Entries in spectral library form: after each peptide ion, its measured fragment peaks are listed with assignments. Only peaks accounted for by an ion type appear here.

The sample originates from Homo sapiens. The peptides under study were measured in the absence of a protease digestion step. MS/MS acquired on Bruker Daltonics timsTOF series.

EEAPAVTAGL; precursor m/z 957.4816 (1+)
427.179 / 58 b4 | 440.245 / 151 internal PAVTA | 460.272 / 77 y5 | 480.207 / 239 b5-H2O | 498.216 / 363 b5 | 569.282 / 215 a6 | 579.278 / 77 b6-H2O | 597.284 / 595 b6 | 628.360 / 999 y7 | 680.317 / 246 b7-H2O
698.332 / 346 b7 | 699.390 / 535 y8 | 751.360 / 292 b8-H2O | 769.367 / 429 b8 | 826.376 / 80 b9 | 939.464 / 245 prec-H2O
Confidence: 99%

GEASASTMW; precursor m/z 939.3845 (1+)
327.128 / 259 b4-H2O | 416.169 / 490 b5 | 485.194 / 329 b6-H2O | 503.204 / 282 b6 | 586.242 / 731 b7-H2O | 604.248 / 530 b7 | 717.284 / 999 b8-H2O | 735.297 / 640 b8 | 921.378 / 664 prec-H2O
Confidence: 99%